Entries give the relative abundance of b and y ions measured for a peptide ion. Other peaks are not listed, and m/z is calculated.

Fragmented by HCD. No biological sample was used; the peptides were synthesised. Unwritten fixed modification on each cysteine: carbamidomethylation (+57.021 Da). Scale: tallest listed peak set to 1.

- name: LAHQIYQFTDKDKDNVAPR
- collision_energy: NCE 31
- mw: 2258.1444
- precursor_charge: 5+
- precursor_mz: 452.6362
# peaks
175.119:0.330 = y1
185.128:0.050 = b2
225.627:0.040 = b4^2
272.172:0.640 = y2
322.187:0.240 = b3
343.209:1.000 = y3
348.193:0.050 = y9^3
386.535:0.030 = y10^3
400.225:0.130 = y7^2
420.218:0.070 = y11^3
442.277:0.320 = y4
450.246:0.680 = b4
457.738:0.100 = y8^2
469.241:0.140 = y12^3
521.786:0.370 = y9^2
556.320:0.380 = y5
563.330:0.170 = b5
566.281:0.080 = y14^3
579.299:0.410 = y10^2
603.976:0.030 = y15^3
629.823:0.660 = y11^2
663.334:0.060 = b17^3
671.347:0.300 = y6
703.357:0.730 = y12^2
726.393:0.060 = b6
767.386:0.110 = y13^2
799.442:0.180 = y7
848.918:0.170 = y14^2
914.469:0.280 = y8
1042.564:0.050 = y9

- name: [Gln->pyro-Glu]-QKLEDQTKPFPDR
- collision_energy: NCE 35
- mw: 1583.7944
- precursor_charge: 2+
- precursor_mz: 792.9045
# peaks
175.119:0.340 = y1
240.134:0.200 = b2
290.146:0.020 = y2
353.218:0.160 = b3
387.199:0.270 = y3
482.261:0.120 = b4
534.267:0.090 = y4
552.278:0.040 = y9^2
597.288:0.140 = b5
616.799:0.040 = y10^2
631.320:1.000 = y5
673.341:0.050 = y11^2
725.346:0.040 = b6
759.415:0.190 = y6
826.394:0.030 = b7
860.462:0.200 = y7
954.489:0.070 = b8
988.521:0.160 = y8
1051.542:0.010 = b9
1103.548:0.150 = y9
1198.610:0.030 = b10
1232.591:0.080 = y10
1345.675:0.020 = y11
1410.690:0.020 = b12

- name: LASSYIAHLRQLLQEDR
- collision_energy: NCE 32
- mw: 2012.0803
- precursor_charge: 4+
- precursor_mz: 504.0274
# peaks
175.119:0.170 = y1
185.128:0.200 = b2
272.160:0.020 = b3
290.146:0.090 = y2
419.188:0.030 = y3
436.577:0.070 = y10^3
460.257:0.050 = y11^3
497.951:0.070 = y12^3
529.291:0.120 = y8^2
547.247:0.090 = y4
552.306:0.150 = y13^3
575.321:0.030 = b15^3
581.316:0.170 = y14^3
585.833:0.160 = y9^2
610.327:0.440 = y15^3
613.664:0.060 = b16^3
620.844:0.040 = b11^2
634.006:0.200 = y16^3
654.363:0.400 = y10^2
660.331:0.070 = y5
689.881:1.000 = y11^2
746.423:0.580 = y12^2
773.415:0.020 = y6
827.955:0.350 = y13^2
871.471:0.250 = y14^2
901.474:0.040 = y7
914.987:0.050 = y15^2
919.992:0.020 = b16^2
956.520:0.020 = b9

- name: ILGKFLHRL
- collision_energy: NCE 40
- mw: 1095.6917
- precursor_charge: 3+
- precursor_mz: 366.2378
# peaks
132.102:0.010 = y1
213.135:0.050 = y3^2
227.175:0.020 = b2
269.677:0.030 = y4^2
288.203:0.250 = y2
343.211:0.030 = y5^2
407.258:0.080 = y6^2
425.262:1.000 = y3
435.769:0.040 = y7^2
538.346:0.670 = y4
559.360:0.010 = b5
685.414:0.850 = y5
813.509:0.040 = y6
870.531:0.110 = y7

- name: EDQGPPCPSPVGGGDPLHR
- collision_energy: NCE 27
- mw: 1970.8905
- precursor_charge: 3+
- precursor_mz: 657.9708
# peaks
175.119:0.110 = y1
245.077:0.050 = b2
261.661:0.080 = y4^2
373.135:0.110 = b3
376.196:0.030 = y7^2
404.707:0.110 = y8^2
430.157:0.080 = b4
454.241:0.050 = y9^2
502.767:0.470 = y10^2
522.315:0.330 = y4
546.283:0.060 = y11^2
594.810:0.490 = y12^2
674.825:0.120 = y13^2
723.351:0.430 = y14^2
751.385:0.090 = y7
771.878:1.000 = y15^2
784.293:0.090 = b7
800.388:0.670 = y16^2
808.406:0.500 = y8
864.418:0.040 = y17^2
907.474:0.060 = y9
968.378:0.070 = b9
1004.527:0.270 = y10
1188.612:0.090 = y12

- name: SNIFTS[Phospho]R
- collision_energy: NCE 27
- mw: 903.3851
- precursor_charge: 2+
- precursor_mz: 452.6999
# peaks
175.119:0.110 = y1
202.082:1.000 = b2
295.620:0.010 = y4^2
315.166:0.110 = b3
342.117:0.030 = y2
352.162:0.010 = y5^2
443.165:0.090 = y3
590.233:0.310 = y4
703.317:0.190 = y5

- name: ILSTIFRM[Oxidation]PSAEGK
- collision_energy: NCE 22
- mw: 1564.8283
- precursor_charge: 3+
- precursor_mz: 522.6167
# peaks
204.134:0.020 = y2
227.175:0.180 = b2
314.207:0.020 = b3
519.755:0.050 = y9^2
576.298:0.030 = y10^2
626.821:0.060 = y11^2
670.337:1.000 = y12^2
726.879:0.160 = y13^2

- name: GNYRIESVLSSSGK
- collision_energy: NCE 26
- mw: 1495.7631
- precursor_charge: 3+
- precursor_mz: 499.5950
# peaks
147.113:0.080 = y1
172.072:0.100 = b2
204.134:0.050 = y2
233.119:0.020 = y5^2
246.122:0.020 = b4^2
289.661:0.190 = y6^2
291.166:0.070 = y3
339.195:0.030 = y7^2
367.185:0.040 = b6^2
378.198:0.190 = y4
410.701:0.080 = b7^2
460.235:0.080 = b8^2
465.230:1.000 = y5
491.236:0.050 = b4
516.777:0.020 = b9^2
560.293:0.070 = b10^2
578.314:0.980 = y6
581.825:0.090 = y11^2
604.320:0.050 = b5
663.357:0.460 = y12^2
677.383:0.090 = y7
720.378:0.020 = y13^2
733.363:0.130 = b6
764.415:0.190 = y8
820.395:0.260 = b7
893.457:0.030 = y9
919.463:0.320 = b8
1032.547:0.020 = b9

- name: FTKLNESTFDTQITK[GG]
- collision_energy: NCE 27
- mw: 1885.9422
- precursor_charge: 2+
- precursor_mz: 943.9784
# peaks
249.123:0.020 = b2
261.156:0.470 = y1
362.203:1.000 = y2
377.218:0.060 = b3
475.287:0.210 = y3
490.302:0.130 = b4
603.346:0.030 = y4
604.345:0.080 = b5
642.809:0.020 = b11^2
704.394:0.100 = y5
706.838:0.040 = b12^2
733.388:0.100 = b6
763.380:0.030 = b13^2
813.904:0.030 = b14^2
819.421:0.070 = y6
819.920:0.050 = y13^2
820.420:0.100 = b7
921.468:0.080 = b8
966.489:0.050 = y7
1067.537:0.050 = y8
1068.536:0.080 = b9
1154.569:0.100 = y9
1183.563:0.120 = b10
1283.611:0.080 = y10
1284.611:0.070 = b11
1397.654:0.100 = y11
1412.669:0.170 = b12
1510.738:0.050 = y12
1525.753:0.230 = b13
1626.801:0.090 = b14

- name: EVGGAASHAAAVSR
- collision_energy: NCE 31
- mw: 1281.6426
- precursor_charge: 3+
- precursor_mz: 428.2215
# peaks
175.119:0.050 = y1
229.118:0.050 = b2
262.151:0.060 = y2
356.198:0.330 = y7^2
361.219:0.060 = y3
399.714:0.280 = y8^2
432.257:0.140 = y4
435.233:0.460 = y9^2
470.752:0.270 = y10^2
499.262:0.170 = y11^2
503.294:0.300 = y5
527.773:1.000 = y12^2
574.331:0.490 = y6
577.307:0.030 = y13^2
711.390:0.190 = y7
798.422:0.140 = y8
869.459:0.040 = y9